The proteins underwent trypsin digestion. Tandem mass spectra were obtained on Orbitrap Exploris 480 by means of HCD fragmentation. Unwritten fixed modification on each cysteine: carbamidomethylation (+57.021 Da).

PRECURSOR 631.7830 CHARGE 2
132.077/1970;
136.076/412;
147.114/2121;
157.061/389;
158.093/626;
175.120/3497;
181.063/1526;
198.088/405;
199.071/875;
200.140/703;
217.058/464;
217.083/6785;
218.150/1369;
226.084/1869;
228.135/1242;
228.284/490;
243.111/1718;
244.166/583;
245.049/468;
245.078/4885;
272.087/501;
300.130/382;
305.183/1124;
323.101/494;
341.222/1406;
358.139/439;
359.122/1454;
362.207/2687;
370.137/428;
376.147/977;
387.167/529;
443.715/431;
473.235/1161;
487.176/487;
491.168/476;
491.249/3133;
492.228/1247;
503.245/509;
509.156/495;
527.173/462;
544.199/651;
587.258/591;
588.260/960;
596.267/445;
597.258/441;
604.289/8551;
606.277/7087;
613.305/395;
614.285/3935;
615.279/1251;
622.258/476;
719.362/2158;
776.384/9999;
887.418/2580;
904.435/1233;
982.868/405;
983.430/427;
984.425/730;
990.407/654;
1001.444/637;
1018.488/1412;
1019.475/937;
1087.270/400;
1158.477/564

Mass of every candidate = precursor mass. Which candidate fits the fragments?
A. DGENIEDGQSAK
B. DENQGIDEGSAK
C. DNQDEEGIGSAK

Pick B, DENQGIDEGSAK. Totals of matched b and y ions: 3 for A, 13 for B and 5 for C.

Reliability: confident, 99%
Peak labels:
* 147.114 = y1
* 200.140 = y2-H2O
* 217.083 = a2
* 218.150 = y2
* 243.111 = internal NQ
* 245.078 = b2
* 300.130 = internal NQG
* 305.183 = y3
* 359.122 = b3
* 362.207 = y4
* 443.715 = y9-H2O(2+)
* 473.235 = y5-H2O
* 491.249 = y5
* 527.173 = b5-NH3
* 544.199 = b5
* 606.277 = y6
* 719.362 = y7
* 776.384 = y8
* 887.418 = y9-NH3
* 904.435 = y9
* 1018.488 = y10